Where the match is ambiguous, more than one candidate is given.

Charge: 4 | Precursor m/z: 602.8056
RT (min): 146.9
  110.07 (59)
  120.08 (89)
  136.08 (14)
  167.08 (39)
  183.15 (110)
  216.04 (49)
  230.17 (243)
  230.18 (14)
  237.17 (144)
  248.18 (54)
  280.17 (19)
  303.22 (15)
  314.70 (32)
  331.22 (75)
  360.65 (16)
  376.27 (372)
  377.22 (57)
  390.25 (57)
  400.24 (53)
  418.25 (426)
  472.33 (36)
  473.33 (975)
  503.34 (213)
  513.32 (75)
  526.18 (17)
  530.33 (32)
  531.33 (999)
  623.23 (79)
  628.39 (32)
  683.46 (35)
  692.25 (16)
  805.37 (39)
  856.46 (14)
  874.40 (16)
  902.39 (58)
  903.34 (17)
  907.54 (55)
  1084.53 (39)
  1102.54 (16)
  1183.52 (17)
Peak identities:
376.27,y1 +K(tmt)
473.33,y2 +P
237.17,y2^2
683.46,y4 +PI
331.22,b1 +(tmt)-T
418.25,b2 +S
531.33,b3 +L
628.39,b4 +P
400.24,b2-H2O
513.32,b3-H2O
907.54,b7-H3PO4
303.22,a1
390.25,a2
503.34,a3
136.08,immonium Y
216.04,immonium Y(ph)
230.17,tag ion
Top candidate: (tmt)-TSLPPIS(ph)PGRY(ph)S(ph)PIPK(tmt)
P(correct): 0.95
PTMs: a TMT 6/10/11-plex tag on the N-terminus, phosphorylation on S7, phosphorylation on Y11, phosphorylation on S12 and a TMT 6/10/11-plex tag on K16 | Calculated mass: 2407.1761 Da | Precursor error: +7.1 ppm | Protein's organism: Mus musculus | Neutral mass: 2407.193 Da

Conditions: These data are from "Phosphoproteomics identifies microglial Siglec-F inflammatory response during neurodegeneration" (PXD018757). Species sampled: Mus musculus. Recorded for this sample: method: TMT labelled, phosphopeptide enrichment, LC-MS/MS; extract: phosphotyrosine enrichment. Protease for the digest: trypsin. Tandem mass spectra were obtained by HCD.